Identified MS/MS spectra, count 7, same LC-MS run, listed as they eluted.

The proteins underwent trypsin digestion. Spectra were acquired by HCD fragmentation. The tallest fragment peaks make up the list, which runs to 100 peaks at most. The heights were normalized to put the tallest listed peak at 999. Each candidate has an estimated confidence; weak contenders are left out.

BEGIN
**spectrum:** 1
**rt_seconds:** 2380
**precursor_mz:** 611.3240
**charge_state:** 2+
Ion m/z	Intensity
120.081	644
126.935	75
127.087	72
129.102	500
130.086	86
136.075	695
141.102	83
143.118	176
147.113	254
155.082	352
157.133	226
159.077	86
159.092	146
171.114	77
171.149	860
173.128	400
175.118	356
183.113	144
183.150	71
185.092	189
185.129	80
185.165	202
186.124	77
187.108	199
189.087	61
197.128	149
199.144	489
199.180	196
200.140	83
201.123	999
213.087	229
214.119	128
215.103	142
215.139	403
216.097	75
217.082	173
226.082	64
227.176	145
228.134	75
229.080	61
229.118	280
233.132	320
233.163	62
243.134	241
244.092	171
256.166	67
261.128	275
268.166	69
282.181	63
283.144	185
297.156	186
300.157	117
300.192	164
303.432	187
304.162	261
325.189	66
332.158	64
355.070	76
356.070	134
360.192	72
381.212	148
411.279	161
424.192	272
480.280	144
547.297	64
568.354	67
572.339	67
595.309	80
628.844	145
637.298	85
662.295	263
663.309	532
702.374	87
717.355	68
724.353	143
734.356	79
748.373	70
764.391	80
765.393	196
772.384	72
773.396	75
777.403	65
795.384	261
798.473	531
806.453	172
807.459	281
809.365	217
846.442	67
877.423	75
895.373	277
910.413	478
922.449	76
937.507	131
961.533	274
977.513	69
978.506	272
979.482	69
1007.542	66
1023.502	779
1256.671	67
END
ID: VVLDAEDVSFK [99%]
Formula: C55H88N12O19
Precursor mass error: +3.7 ppm
Observed mass: 1220.633 Da
Ions assigned: 171.149 is a(2); 1023.502 is y(9); 120.081 is immonium F; 129.102 is y(1)-H2O; 199.144 is b(2); 910.413 is y(8); 795.384 is y(7); 147.113 is y(1); 381.212 is y(3); 480.280 is y(4); 724.353 is y(6); 300.157 is internal LDA; 130.086 is y(1)-NH3; 595.309 is y(5)
Looks chimeric with: SLVLFGPSGC(+57.02)GK (2+), giving 201.123 is b(2); 300.192 is b(3); 662.295 is y(7); 809.365 is y(8); 922.449 is y(9)

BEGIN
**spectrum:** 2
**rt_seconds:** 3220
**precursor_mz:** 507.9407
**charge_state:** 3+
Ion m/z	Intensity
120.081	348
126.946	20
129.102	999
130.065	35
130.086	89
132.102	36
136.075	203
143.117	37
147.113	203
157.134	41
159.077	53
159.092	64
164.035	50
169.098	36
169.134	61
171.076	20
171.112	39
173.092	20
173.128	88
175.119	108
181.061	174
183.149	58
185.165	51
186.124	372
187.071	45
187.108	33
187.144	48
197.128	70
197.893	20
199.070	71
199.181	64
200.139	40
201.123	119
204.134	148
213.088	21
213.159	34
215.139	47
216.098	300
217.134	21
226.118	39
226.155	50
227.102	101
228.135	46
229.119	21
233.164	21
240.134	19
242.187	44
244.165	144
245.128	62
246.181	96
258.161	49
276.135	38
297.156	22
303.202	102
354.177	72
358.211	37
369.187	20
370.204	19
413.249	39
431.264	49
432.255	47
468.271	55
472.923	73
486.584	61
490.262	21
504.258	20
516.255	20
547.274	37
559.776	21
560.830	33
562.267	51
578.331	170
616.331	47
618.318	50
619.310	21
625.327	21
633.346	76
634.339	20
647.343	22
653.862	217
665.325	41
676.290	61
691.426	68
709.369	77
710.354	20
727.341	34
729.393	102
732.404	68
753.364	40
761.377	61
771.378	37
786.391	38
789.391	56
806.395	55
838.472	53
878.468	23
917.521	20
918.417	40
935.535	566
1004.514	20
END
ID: SQGEGKPFIFQVGK [99%]
Formula: C70H108N18O20
Precursor mass error: +1.0 ppm
Observed mass: 1520.800 Da
Ions assigned: 129.102 is y(1)-H2O; 935.535 is y(8); 186.124 is y(2)-H2O; 120.081 is immonium F; 216.098 is b(2); 653.862 is y(12)²⁺; 147.113 is y(1); 578.331 is y(5); 204.134 is y(2); 303.202 is y(3); 130.086 is y(1)-NH3; 199.070 is b(2)-NH3; 732.404 is internal PFIFQV; 468.271 is y(8)²⁺; 431.264 is y(4); 413.249 is y(4)-H2O; 358.211 is internal PFI; 560.830 is y(10)²⁺; 187.108 is y(2)-NH3

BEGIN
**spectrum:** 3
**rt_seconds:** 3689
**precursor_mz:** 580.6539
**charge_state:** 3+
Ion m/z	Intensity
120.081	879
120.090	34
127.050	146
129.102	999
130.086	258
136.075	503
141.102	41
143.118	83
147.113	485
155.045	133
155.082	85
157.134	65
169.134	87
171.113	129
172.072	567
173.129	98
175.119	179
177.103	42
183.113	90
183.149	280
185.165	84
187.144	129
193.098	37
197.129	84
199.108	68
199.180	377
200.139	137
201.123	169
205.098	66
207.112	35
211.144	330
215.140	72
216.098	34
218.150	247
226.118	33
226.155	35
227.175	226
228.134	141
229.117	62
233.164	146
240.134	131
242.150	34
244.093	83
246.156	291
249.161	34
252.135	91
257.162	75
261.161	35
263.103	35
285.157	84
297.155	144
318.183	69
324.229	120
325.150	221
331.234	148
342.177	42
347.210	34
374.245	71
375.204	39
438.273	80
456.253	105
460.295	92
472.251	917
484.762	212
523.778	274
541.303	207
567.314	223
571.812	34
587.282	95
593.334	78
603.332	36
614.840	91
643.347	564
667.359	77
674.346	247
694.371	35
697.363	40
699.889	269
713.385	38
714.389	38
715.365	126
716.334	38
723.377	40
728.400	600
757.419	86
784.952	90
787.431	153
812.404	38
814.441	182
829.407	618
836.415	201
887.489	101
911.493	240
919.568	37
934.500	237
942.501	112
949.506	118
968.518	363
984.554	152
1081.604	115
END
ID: GNLGLGFLGPVKDPEAR [99%]
Formula: C78H126N22O23
Precursor mass error: +1.9 ppm
Observed mass: 1738.940 Da
Ions assigned: 472.251 is y(4); 120.081 is immonium F; 728.400 is y(14)²⁺; 172.072 is b(2); 643.347 is y(12)²⁺; 968.518 is y(9); 246.156 is y(2); 699.889 is y(13)²⁺; 911.493 is y(8); 325.150 is b(4)-NH3; 484.762 is y(9)²⁺; 541.303 is y(10)²⁺; 814.441 is y(7); 175.119 is y(1); 228.134 is internal GLG; 155.045 is b(2)-NH3; 715.365 is y(6); 1081.604 is y(10); 456.253 is y(8)²⁺; 587.282 is y(5); 614.840 is y(11)²⁺; 784.952 is y(15)²⁺; 285.157 is b(3); 257.162 is a(3); 318.183 is internal LGF; 342.177 is b(4); 697.363 is y(6)-H2O; 375.204 is y(3)

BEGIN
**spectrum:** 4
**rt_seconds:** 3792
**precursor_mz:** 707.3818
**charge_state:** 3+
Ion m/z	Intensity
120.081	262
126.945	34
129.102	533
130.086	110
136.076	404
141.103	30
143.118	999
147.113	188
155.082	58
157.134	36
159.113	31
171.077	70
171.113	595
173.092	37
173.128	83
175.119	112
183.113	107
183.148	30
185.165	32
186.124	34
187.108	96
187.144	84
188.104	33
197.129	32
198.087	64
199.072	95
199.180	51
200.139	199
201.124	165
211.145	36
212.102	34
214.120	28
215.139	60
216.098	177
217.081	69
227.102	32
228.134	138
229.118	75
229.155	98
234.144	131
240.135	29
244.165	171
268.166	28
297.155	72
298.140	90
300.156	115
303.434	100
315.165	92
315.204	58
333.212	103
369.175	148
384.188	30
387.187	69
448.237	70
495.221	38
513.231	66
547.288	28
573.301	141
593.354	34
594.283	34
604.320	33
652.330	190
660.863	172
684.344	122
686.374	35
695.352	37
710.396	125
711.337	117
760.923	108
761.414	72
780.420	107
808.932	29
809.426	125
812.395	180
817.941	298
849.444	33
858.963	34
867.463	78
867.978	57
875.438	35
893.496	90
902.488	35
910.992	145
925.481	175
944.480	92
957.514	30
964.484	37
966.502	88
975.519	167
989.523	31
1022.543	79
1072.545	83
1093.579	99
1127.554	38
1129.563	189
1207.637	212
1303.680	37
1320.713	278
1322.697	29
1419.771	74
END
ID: AVESVNTVLNAELKGFDVSK [99%]
Formula: C93H154N24O32
Precursor mass error: +3.5 ppm
Observed mass: 2119.124 Da
Ions assigned: 143.118 is a(2); 171.113 is b(2); 129.102 is y(1)-H2O; 817.941 is y(15)²⁺; 1320.713 is y(12); 120.081 is immonium F; 1207.637 is y(11); 200.139 is internal LN-CO; 652.330 is y(6); 147.113 is y(1); 216.098 is internal NT; 660.863 is y(12)²⁺; 975.519 is y(18)²⁺; 201.124 is internal TV; 369.175 is b(4)-H2O; 910.992 is y(17)²⁺; 228.134 is internal LN; 234.144 is y(2); 710.396 is y(13)²⁺; 809.426 is y(15)-NH3²⁺; 300.156 is b(3); 130.086 is y(1)-NH3; 760.923 is y(14)²⁺; 780.420 is y(7); 183.113 is internal TV-H2O; 333.212 is y(3); 1093.579 is y(10); 187.108 is internal SV; 199.072 is internal ES-H2O; 315.165 is internal VNT; 893.496 is y(8); 966.502 is y(18)-H2O²⁺; 173.128 is internal TV-CO; 1022.543 is y(9); 867.463 is y(16)²⁺; 229.118 is internal VE; 1419.771 is y(13); 297.155 is internal VNT-H2O; 448.237 is y(4); 217.081 is internal ES; 387.187 is b(4); 198.087 is internal NT-H2O; 315.204 is y(3)-H2O; 1303.680 is y(12)-NH3; 902.488 is y(17)-NH3²⁺; 186.124 is internal KG; 858.963 is y(16)-NH3²⁺; 188.104 is internal NT-CO; 604.320 is y(11)²⁺; 159.113 is internal SV-CO; 1322.697 is b(13)-H2O; 808.932 is y(15)-H2O²⁺; 214.120 is internal VN; 547.288 is y(10)²⁺

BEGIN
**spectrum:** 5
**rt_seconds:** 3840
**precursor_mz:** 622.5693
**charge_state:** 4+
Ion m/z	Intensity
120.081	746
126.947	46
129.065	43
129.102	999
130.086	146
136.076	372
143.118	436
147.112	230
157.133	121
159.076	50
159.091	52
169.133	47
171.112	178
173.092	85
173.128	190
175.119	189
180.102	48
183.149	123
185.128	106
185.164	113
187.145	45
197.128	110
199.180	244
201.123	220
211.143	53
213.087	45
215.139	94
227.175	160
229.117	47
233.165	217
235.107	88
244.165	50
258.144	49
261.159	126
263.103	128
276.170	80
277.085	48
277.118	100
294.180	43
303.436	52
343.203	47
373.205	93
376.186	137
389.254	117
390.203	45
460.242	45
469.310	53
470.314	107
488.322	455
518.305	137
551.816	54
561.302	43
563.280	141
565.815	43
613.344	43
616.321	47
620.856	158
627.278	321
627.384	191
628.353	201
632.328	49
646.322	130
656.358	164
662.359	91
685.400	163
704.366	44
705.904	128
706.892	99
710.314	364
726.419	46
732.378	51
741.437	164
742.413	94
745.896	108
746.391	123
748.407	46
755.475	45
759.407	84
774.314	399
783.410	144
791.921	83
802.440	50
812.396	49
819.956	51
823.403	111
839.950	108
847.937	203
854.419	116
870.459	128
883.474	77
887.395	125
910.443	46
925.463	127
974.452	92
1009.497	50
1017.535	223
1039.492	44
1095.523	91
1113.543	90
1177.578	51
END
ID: LFKVPADEKEALATSLM(+15.99)GM(+15.99)FEK [90%]
Formula: C111H179N25O35S2
Precursor mass error: +1.8 ppm
Observed mass: 2486.248 Da
Ions assigned: 129.102 is y(1)-H2O; 120.081 is immonium F; 488.322 is b(4); 774.314 is y(6); 710.314 is y(6)-CH4SO; 627.278 is y(5); 147.112 is y(1); 233.165 is a(2); 130.086 is y(1)-NH3; 563.280 is y(5)-CH4SO; 261.159 is b(2); 887.395 is y(7); 389.254 is b(3); 823.403 is y(7)-CH4SO; 470.314 is b(4)-H2O; 277.118 is y(4)-NH3²⁺; 706.892 is b(13)²⁺; 373.205 is internal LATS; 791.921 is b(15)-H2O²⁺; 258.144 is y(2)-H2O; 748.407 is b(14)-H2O²⁺

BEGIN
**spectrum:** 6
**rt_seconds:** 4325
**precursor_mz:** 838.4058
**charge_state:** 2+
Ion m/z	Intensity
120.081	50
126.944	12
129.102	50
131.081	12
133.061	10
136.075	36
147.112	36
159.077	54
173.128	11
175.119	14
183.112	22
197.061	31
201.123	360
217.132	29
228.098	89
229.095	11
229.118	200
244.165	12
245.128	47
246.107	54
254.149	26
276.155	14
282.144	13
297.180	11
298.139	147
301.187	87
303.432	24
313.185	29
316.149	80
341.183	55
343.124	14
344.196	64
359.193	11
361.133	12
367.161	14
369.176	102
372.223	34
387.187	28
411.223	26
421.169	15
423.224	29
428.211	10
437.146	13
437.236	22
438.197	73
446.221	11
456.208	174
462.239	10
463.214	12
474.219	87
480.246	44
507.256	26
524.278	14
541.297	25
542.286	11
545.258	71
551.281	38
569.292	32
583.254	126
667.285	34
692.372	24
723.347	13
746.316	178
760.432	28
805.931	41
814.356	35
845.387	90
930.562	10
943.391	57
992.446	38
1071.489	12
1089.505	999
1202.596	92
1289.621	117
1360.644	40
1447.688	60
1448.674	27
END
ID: DISASLPFVYC(+57.02)FEK [99%]
Formula: C78H114N16O23S
Precursor mass error: +0.4 ppm
Observed mass: 1674.797 Da
Ions assigned: 1089.505 is y(8); 201.123 is a(2); 229.118 is b(2); 746.316 is y(5); 456.208 is b(5)-H2O; 298.139 is b(3)-H2O; 583.254 is y(4); 1289.621 is y(10); 369.176 is b(4)-H2O; 1202.596 is y(9); 845.387 is y(6); 228.098 is internal SAS-H2O; 474.219 is b(5); 316.149 is b(3); 545.258 is y(8)²⁺; 344.196 is internal PFV; 1447.688 is y(12); 246.107 is internal SAS; 159.077 is internal SA; 120.081 is immonium F; 129.102 is y(1)-H2O; 245.128 is internal PF; 992.446 is y(7); 147.112 is y(1); 136.075 is immonium Y; 814.356 is internal PFVYC(+57.02)F; 569.292 is b(6)-H2O; 217.132 is internal PF-CO; 423.224 is y(3); 387.187 is b(4); 507.256 is internal PFVY; 276.155 is y(2); 437.146 is internal C(+57.02)FE; 131.081 is internal SA-CO; 1071.489 is y(8)-H2O; 359.193 is a(4); 446.221 is a(5)

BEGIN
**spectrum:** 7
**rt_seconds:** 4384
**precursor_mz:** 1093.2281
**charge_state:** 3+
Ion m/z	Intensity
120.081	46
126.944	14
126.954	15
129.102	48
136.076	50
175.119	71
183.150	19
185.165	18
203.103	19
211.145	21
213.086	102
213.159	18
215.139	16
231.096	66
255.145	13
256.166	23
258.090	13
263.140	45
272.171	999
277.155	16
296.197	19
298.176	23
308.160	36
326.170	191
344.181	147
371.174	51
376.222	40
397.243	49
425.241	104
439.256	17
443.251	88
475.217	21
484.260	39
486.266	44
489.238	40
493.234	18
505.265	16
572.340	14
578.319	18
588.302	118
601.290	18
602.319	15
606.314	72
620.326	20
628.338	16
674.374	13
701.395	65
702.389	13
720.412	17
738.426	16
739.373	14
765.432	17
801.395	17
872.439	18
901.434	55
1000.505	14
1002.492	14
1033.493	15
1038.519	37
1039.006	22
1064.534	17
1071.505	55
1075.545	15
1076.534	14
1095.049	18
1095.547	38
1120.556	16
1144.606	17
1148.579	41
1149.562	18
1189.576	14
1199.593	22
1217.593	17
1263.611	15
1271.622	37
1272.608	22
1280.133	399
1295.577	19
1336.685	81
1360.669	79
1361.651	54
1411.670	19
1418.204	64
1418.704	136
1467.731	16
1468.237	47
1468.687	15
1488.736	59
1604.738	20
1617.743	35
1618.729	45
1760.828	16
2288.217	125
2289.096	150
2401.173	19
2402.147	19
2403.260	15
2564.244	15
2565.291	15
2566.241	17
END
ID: ETIVYLPC(+57.02)ILTNTGVDKPDYLATVDVDPR [99%]
Formula: C146H233N35O48S
Precursor mass error: +1.1 ppm
Observed mass: 3276.662 Da
Ions assigned: 272.171 is y(2); 1280.133 is y(23)²⁺; 326.170 is b(3)-H2O; 344.181 is b(3); 1418.704 is y(25)²⁺+i; 588.302 is b(5)-H2O; 425.241 is b(4)-H2O; 213.086 is b(2)-H2O; 443.251 is b(4); 1336.685 is y(24)²⁺; 1360.669 is y(12); 606.314 is b(5); 175.119 is y(1); 231.096 is b(2); 701.395 is b(6)-H2O; 1418.204 is y(25)²⁺; 1488.736 is y(13); 371.174 is internal LPC(+57.02); 136.076 is immonium Y; 1468.237 is y(26)²⁺+i; 263.140 is internal VY; 486.266 is y(4); 1148.579 is y(10); 376.222 is internal IVY; 484.260 is y(9)-H2O²⁺; 1095.547 is y(20)²⁺+i; 1271.622 is y(23)-NH3²⁺; 1038.519 is y(19)²⁺; 211.145 is internal LP; 203.103 is a(2); 183.150 is internal LP-CO; 185.165 is internal IV-CO; 213.159 is internal IV; 872.439 is y(8); 601.290 is y(5); 1095.049 is y(20)²⁺; 578.319 is a(5); 801.395 is y(7); 277.155 is internal YL; 215.139 is internal TI; 1467.731 is y(26)²⁺; 1263.611 is y(11); 255.145 is y(2)-NH3; 258.090 is internal PC(+57.02)